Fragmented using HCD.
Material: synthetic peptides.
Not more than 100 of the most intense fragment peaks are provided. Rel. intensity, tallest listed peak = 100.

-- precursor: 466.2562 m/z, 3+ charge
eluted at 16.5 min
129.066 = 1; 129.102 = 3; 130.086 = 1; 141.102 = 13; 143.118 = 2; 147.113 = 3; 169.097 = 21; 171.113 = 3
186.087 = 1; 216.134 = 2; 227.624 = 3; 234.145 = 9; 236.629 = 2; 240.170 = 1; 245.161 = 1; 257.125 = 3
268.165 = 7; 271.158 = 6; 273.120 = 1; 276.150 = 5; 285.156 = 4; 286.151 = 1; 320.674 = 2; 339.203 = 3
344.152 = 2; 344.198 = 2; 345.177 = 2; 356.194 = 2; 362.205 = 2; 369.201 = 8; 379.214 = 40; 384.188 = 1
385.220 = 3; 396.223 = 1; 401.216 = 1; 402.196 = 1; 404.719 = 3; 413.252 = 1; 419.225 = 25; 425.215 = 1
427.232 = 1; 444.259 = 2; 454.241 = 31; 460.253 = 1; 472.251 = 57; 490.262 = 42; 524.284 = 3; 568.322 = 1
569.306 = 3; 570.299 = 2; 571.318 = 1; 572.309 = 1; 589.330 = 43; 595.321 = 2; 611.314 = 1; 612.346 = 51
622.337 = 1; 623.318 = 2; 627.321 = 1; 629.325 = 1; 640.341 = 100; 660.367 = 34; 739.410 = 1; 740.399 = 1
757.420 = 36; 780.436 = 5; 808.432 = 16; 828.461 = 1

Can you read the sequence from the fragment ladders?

A precursor at m/z 466.2562 with charge 3+ means a neutral mass of 1395.747 Da.

y ladder, read from the C-terminal end, beginning with water plus a proton (19.018):
y1 147.113: +128.095 = K
y2 234.145: +87.032 = S
y3 362.205: +128.060 = Q
y4 419.225: +57.020 = G
y5 490.262: +71.037 = A
y6 589.330: +99.068 = V
y7 660.367: +71.037 = A
y8 757.420: +97.053 = P
y9 828.461: +71.041 = A
Going from the last y ion to the whole peptide (MH+): 568.29 = an unassigned stretch

b-ion series, N-terminus onward, starting at 1.007 (a proton):
b2 286.151: +285.144 = a gap that fits E + R, or V + W (order open)
b3 385.220: +99.069 = V
b4 472.251: +87.031 = S
b5 569.306: +97.055 = P
b6 640.341: +71.035 = A
b8 808.432: +168.091 = a gap that fits A + P (order open)

Together the steps give [285.144]VSPAPAVAGQSK, with each open stretch written as its mass.

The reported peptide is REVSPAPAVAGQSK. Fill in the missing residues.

285.144 = RE (calculated 285.144)
Total: 1395.747 Da calculated, 1395.747 Da from the precursor.

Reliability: 99%
Fragment assignments: 129.07 is AG internal | 129.10 is y1-H2O | 130.09 is y1-NH3 | 141.10 is PA-CO internal | 143.12 is AV-CO internal | 147.11 is y1 | 169.10 is PA internal | 171.11 is AV internal | 186.09 is GQ internal | 216.13 is y2-H2O | 227.62 is b4-H2O++ | 234.15 is y2 | 236.63 is b4++ | 257.13 is AGQ internal | 268.17 is PAV internal | 273.12 is GQS internal | 276.15 is b5-H2O++ | 285.16 is b5++ | 286.15 is b2 | 320.67 is b6++ | 339.20 is APAV internal | 345.18 is y3-NH3 | 356.19 is VAGQ internal | 362.21 is y3 | 369.20 is b7++ | 379.21 is y8++ | 385.22 is b3 | 396.22 is PAVAG internal | 401.22 is y4-H2O | 402.20 is y4-NH3 | 404.72 is b8++ | 419.23 is y4 | 444.26 is a4 | 454.24 is b4-H2O | 460.25 is parent-H2O+++ | 472.25 is b4 | 490.26 is y5 | 524.28 is PAVAGQ internal | 569.31 is b5 | 571.32 is y6-H2O | 572.31 is y6-NH3 | 589.33 is y6 | 612.35 is a6 | 623.32 is b6-NH3 | 640.34 is b6 | 660.37 is y7 | 739.41 is y8-H2O | 740.40 is y8-NH3 | 757.42 is y8 | 780.44 is a8 | 808.43 is b8 | 828.46 is y9